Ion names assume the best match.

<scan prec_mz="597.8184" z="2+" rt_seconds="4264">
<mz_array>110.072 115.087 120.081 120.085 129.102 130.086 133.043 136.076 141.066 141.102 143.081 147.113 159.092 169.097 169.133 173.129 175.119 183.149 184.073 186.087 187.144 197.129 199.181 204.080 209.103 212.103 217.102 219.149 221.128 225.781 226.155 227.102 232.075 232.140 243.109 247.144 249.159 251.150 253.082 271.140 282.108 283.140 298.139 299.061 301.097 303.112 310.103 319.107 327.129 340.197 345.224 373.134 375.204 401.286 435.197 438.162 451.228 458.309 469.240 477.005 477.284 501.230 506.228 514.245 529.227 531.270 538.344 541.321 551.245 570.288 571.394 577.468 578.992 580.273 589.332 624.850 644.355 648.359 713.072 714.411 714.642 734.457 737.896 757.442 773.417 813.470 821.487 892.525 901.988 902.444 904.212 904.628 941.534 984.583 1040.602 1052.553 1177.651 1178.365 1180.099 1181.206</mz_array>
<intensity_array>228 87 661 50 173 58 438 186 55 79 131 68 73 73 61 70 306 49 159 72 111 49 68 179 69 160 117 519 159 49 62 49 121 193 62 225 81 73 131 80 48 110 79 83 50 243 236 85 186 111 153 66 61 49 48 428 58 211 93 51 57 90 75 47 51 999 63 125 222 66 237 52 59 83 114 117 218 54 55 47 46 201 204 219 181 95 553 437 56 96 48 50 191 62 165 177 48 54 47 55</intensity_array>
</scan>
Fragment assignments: 115.087 a2, 133.043 imm. C(cam), 136.076 imm. Y, 143.081 b2, 175.119 y1, 232.140 y2, 301.097 C(cam)AS-H2O internal, 303.112 b3, 319.107 C(cam)AS internal, 345.224 y3, 458.309 y4, 571.394 y5, 734.457 y6, 821.487 y7, 892.525 y8, 1052.553 y9
Call: AAC(cam)ASYLLIGR
Confidence: almost certain
Mass error: -0.4 ppm; Explained intensity: 27%; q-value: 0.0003; From protein: Bifunctional lycopene cyclase/phytoene synthase (crtYB, Q7Z859); Location: 627-637; Species: Phaffia rhodozyma

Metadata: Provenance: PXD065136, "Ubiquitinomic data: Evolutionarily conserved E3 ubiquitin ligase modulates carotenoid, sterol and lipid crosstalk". The sample was sourced from Phaffia rhodozyma. Conditions of this sample: strain: CBS 6938; material: cells; time: 12 h culture; extract: K-ε-GG ubiquitin remnant peptide enrichment. The proteins were cleaved with trypsin. MS2 spectra: HCD, acquired on Q Exactive HF-X.